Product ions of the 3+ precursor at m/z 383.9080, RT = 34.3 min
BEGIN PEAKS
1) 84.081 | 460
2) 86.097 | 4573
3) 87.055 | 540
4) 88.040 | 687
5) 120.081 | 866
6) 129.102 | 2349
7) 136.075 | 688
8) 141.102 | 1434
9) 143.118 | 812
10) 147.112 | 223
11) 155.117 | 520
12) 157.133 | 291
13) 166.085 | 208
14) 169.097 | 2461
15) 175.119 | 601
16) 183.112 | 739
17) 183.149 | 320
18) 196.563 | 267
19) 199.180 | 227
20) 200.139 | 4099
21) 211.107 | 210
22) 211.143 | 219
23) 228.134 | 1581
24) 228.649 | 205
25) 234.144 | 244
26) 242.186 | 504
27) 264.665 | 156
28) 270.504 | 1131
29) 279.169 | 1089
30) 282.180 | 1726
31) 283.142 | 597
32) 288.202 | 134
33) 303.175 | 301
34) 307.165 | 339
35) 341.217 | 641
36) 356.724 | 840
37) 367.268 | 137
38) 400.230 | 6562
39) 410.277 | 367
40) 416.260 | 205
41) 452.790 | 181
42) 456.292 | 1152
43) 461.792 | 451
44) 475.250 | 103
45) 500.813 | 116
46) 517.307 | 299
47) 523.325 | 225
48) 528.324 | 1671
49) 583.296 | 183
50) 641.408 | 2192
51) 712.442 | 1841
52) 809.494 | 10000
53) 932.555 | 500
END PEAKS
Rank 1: NLIPALKPGAR
Confidence: 99%
Mods: none | Chemical formula: C52H92N16O13 | Calculated mass: 1148.7030 Da | Precursor mass error: -0.7 ppm | Share of listed intensity explained: 77% | Protein: O-methyltransferase C-terminal domain-containing protein (SMACR_04306, A0A8S8ZY49) | Protein's organism: Sordaria macrospora | Measured neutral mass: 1148.702 Da
Matched peaks:
| m/z | ion |
|---|---|
| 84.081 | K-NH3 immonium |
| 86.097 | L/I immonium |
| 87.055 | a1 |
| 141.102 | internal PA-CO |
| 169.097 | internal PA |
| 175.119 | y1 |
| 183.149 | internal IP-CO |
| 200.139 | a2 |
| 211.107 | b2-NH3 |
| 211.143 | internal IP |
| 228.134 | b2 |
| 242.186 | internal LK |
| 264.665 | y5 2+ |
| 270.504 | y8 3+ |
| 282.180 | internal IPA |
| 303.175 | y3 |
| 341.217 | b3 |
| 356.724 | y7 2+ |
| 400.230 | y4 |
| 410.277 | internal PALK |
| 452.790 | b9 2+ |
| 461.792 | y9 2+ |
| 528.324 | y5 |
| 641.408 | y6 |
| 712.442 | y7 |
| 809.494 | y8 |

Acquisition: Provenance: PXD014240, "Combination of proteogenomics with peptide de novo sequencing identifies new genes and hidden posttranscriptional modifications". This one is from Sordaria macrospora. Sample details: strain: R19027 (wild type); genotype: wild type; genome: PRJNA391581; material: mycelium; time: 7 days; medium: BMM liquid medium; method: trypsin digestion, pH 8. Digested with trypsin.